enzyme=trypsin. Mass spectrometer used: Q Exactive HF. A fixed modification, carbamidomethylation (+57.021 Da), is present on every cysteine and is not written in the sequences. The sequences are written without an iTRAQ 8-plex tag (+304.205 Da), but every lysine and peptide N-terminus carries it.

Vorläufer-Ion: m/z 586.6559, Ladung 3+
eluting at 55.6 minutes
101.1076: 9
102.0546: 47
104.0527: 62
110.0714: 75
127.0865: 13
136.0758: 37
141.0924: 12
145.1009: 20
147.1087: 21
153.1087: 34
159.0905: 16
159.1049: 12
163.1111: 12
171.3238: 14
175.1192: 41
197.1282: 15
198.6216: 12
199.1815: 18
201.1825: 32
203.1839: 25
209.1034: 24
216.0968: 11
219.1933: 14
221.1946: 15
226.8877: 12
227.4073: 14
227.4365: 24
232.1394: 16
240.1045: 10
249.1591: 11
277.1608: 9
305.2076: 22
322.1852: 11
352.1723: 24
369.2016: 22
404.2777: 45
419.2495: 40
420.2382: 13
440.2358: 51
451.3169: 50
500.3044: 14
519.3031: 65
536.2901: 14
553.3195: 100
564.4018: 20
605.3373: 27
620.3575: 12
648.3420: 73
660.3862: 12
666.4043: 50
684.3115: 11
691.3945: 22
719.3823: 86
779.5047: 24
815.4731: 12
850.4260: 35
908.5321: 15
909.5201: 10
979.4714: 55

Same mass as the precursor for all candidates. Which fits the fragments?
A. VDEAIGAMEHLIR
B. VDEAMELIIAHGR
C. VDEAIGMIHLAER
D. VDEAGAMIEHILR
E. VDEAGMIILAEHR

Candidate B.

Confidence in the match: 99%
Assigned peaks: [(175.1192, "y(1)"), (232.1394, "y(2)"), (369.2016, "y(3)"), (440.2358, "y(4)"), (553.3195, "y(5)"), (277.1608, "y(5)²⁺"), (666.4043, "y(6)"), (908.5321, "y(8)"), (404.2777, "b(1)"), (519.3031, "b(2)"), (648.3420, "b(3)"), (719.3823, "b(4)"), (850.4260, "b(5)"), (979.4714, "b(6)"), (352.1723, "y(3)-NH3"), (536.2901, "y(5)-NH3"), (620.3575, "a(3)"), (691.3945, "a(4)"), (209.1034, "int(AH)"), (322.1852, "int(IAH)"), (102.0546, "E immonium"), (104.0527, "M immonium"), (110.0714, "H immonium")]